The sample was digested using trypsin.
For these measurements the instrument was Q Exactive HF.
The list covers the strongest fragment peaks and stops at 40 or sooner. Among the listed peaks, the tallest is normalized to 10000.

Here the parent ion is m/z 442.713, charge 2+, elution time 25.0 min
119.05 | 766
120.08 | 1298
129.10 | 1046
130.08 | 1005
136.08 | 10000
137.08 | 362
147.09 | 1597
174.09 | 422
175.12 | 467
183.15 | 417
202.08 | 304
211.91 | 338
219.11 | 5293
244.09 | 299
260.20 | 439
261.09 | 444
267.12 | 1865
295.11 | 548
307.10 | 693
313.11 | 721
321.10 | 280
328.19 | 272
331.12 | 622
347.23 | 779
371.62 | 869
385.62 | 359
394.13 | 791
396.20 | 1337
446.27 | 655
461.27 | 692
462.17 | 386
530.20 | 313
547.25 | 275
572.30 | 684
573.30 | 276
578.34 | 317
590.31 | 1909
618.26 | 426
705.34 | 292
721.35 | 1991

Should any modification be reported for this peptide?
No, there is none to report.

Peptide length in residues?
7 residues in total.

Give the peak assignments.
- y2, 260.20
- y3, 347.23
- y4, 461.27
- y5, 590.31
- y6, 721.35
- y1-H2O, 129.10
- y5-H2O, 572.30
- a2, 267.12
- internal-ENS-H2O, 313.11
- internal-ENS, 331.12
- internal-MENS, 462.17

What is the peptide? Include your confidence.
YMENSLK
Estimated confidence: confident, 99%